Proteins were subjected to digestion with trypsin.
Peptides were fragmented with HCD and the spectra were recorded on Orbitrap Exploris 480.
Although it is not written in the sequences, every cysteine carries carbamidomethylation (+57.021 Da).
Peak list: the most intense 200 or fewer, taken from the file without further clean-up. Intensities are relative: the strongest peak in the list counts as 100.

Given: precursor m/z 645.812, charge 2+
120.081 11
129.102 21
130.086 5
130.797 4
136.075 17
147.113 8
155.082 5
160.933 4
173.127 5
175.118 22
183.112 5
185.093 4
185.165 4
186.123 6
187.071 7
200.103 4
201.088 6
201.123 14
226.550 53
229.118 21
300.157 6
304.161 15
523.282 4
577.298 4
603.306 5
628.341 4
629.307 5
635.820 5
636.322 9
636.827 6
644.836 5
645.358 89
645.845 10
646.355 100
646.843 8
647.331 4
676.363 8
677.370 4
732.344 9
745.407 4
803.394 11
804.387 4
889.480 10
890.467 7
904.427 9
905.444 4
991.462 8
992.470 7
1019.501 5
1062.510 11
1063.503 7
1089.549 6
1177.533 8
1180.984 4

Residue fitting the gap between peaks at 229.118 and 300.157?
The two peaks differ by 71.039; this matches alanine (A), residue mass 71.037.

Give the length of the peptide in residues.
12 residues in total.

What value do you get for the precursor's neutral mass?
Result 1289.609 Da; calc: (m/z − 1.00728) × 2.

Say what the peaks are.
175.118 y1, 201.123 a2, 229.118 b2, 300.157 b3, 304.161 y2, 603.306 y5, 732.344 y6, 803.394 y7, 904.427 y8, 991.462 y9, 992.470 y9 iso1, 1062.510 y10, 1177.533 y11

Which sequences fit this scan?
IDASTAELADER
Estimated confidence: secure
Next best: none

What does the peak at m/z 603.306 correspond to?
The ion y5 accounts for m/z 603.306: the last 5 residues (LADER), charge 1+.

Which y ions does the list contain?
y1, y2, y5, y6, y7, y8, y9, y10 and y11.

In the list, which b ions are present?
b2 and b3.

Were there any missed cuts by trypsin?
No missed sites.